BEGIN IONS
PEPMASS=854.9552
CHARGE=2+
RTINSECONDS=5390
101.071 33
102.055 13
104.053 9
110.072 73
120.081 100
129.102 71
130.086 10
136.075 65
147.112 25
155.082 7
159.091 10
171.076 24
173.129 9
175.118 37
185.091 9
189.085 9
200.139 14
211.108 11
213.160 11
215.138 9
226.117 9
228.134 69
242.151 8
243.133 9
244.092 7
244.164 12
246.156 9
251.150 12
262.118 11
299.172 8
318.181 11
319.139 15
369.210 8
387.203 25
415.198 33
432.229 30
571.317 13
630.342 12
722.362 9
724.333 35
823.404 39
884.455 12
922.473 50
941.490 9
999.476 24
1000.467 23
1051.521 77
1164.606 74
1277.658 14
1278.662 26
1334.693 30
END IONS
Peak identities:
mz,ion
102.06,E immonium
120.08,F immonium
136.08,Y immonium
159.09,W immonium
175.12,y1
200.14,a2
211.11,b2-NH3
215.14,internal-LE-CO
228.13,b2
243.13,internal-LE
246.16,y2
262.12,internal-NF
318.18,internal-FGL
319.14,internal-NFG
415.20,b4-NH3
432.23,b4
630.34,y10-H2O++
724.33,y5
823.40,y6
922.47,y7
1051.52,y8
1164.61,y9
1277.66,b11
1334.69,y11
What it could be:
1. LNFGLLEVVYEWAR	99%
Elemental formula: C82H121N19O21
Calculated mass: 1707.8984 Da
Mass error: -1.5 ppm
Taxon: Drosophila melanogaster
Order not fixed by the main ion series: L1-N2, Y10-E11

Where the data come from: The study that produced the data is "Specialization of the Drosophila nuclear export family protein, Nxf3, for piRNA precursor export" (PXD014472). Biological source: Drosophila melanogaster. Recorded for this sample: strain: w1118; material: ovary; genotype: wild type (control); time: 3-5 days old; treatment: Nxf3 immunoprecipitation; extract: anti-Nxf3 immunoprecipitate, on-bead trypsin digest. The digestion used trypsin. Mass spectrometer: Q Exactive HF. Fragmentation method: HCD.